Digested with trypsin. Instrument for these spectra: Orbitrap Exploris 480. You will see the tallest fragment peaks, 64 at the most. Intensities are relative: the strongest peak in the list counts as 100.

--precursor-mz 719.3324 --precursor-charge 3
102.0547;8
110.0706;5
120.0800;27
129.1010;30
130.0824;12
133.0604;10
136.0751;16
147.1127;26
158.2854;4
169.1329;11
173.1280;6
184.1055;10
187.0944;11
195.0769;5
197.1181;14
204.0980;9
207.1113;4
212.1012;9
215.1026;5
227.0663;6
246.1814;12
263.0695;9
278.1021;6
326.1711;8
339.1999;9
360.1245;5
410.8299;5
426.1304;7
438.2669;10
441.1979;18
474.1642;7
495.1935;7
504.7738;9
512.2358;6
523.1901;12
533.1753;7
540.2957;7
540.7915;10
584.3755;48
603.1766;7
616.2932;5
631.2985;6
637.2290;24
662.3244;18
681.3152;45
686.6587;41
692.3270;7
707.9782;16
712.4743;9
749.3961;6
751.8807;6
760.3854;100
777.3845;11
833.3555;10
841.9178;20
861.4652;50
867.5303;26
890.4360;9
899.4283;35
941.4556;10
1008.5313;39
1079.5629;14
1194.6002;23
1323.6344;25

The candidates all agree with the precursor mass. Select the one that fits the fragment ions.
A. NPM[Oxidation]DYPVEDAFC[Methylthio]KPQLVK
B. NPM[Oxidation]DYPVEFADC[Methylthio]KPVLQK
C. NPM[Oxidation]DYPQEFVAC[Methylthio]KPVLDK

(A)
The number of matched b and y ions is 19 for A, 14 for B and 7 for C.

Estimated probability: 99%
Annotation:
m/z 760.3854: y13(2+)
m/z 861.4652: y7
m/z 584.3755: y5
m/z 681.3152: y17(3+)
m/z 1008.5313: y8
m/z 899.4283: y15(2+)
m/z 129.1010: y1-H2O
m/z 120.0800: imm. F
m/z 147.1127: y1
m/z 1323.6344: y11
m/z 637.2290: b5
m/z 1194.6002: y10
m/z 841.9178: y14(2+)
m/z 662.3244: y11(2+)
m/z 441.1979: int. PVED
m/z 136.0751: imm. Y
m/z 1079.5629: y9
m/z 246.1814: y2
m/z 184.1055: a2
m/z 833.3555: b7
m/z 890.4360: y15-H2O(2+)
m/z 712.4743: y6
m/z 339.1999: int. PQL
m/z 504.7738: y8(2+)
m/z 212.1012: b2
m/z 263.0695: int. M[Oxidation]D
m/z 326.1711: int. PVE
m/z 102.0547: imm. E
m/z 426.1304: int. M[Oxidation]DY
m/z 540.2957: y9(2+)
m/z 474.1642: b4
m/z 512.2358: int. PVEDA
m/z 751.8807: y13-NH3(2+)
m/z 360.1245: int. PM[Oxidation]D
m/z 195.0769: b2-NH3